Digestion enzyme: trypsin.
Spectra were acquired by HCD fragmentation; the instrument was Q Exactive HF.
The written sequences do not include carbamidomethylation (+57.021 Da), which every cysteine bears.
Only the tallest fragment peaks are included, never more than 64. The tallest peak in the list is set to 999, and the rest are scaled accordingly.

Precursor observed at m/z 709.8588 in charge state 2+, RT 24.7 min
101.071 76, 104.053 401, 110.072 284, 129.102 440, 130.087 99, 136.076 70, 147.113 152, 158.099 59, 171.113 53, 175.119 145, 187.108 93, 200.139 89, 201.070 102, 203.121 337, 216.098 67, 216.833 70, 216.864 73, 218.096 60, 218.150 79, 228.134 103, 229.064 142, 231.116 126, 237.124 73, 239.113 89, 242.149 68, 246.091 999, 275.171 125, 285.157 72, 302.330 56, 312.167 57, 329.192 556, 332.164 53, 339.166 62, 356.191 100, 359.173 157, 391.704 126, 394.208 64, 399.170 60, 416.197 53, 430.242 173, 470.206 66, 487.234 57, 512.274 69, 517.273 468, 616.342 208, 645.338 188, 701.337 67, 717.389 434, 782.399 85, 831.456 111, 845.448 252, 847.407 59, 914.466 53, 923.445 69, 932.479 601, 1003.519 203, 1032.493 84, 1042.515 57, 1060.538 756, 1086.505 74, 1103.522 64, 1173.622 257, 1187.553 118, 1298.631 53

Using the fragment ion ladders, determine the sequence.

For the precursor at m/z 709.8588 in charge state 2+, the neutral mass is 1417.703 Da.

y ladder, read from the C-terminal end, beginning with water plus a proton (19.018):
y1 175.119: +156.101 = R
y3 329.192: +154.073 = maybe G + P; order not shown
y4 430.242: +101.050 = T
y5 517.273: +87.031 = S
y6 616.342: +99.069 = V
y7 717.389: +101.047 = T
y8 845.448: +128.059 = Q
y9 932.479: +87.031 = S
y10 1003.519: +71.040 = A
y11 1060.538: +57.019 = G
y12 1173.622: +113.084 = L/I
Last y ion to whole peptide (MH+): 245.09 = maybe M + N; order not shown

b series from the N-terminal end, starting value H+ (1.007):
b2 246.091: +245.084 = maybe M + N; order not shown
b3 359.173: +113.082 = L/I
b4 416.197: +57.024 = G
b5 487.234: +71.037 = A

What the steps support is <gap 245.084>LGASQTVST<gap 154.073>R; they leave the rest open. Read L as L or I.

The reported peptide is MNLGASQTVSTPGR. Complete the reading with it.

245.084: MN, 245.083 by calculation
154.073: PG, 154.074 by calculation
Its calculated mass is 1417.698 Da, and the precursor gives 1417.703.

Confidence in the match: 99%
Fragment assignments:
101.071 immonium Q
104.053 immonium M
171.113 internal LG
175.119 y1
187.108 internal VS
200.139 internal NL-28
216.098 internal SQ
218.096 a2
228.134 internal NL
229.064 b2-17
242.149 internal LGA
246.091 b2
285.157 internal NLG
312.167 y3-17
329.192 y3
356.191 internal NLGA
359.173 b3
399.170 b4-17
416.197 b4
430.242 y4
470.206 b5-17
487.234 b5
517.273 y5
616.342 y6
701.337 prec-17^2
717.389 y7
845.448 y8
914.466 y9-18
932.479 y9
1003.519 y10
1060.538 y11
1173.622 y12
Further peaks fit a co-eluting peptide: MVTYDEGEKFAK/2 at m/z 709.34, with y1 147.113, y2 218.150, b2 231.116, b3 332.164, y8 923.445, y9 1086.505, y10 1187.553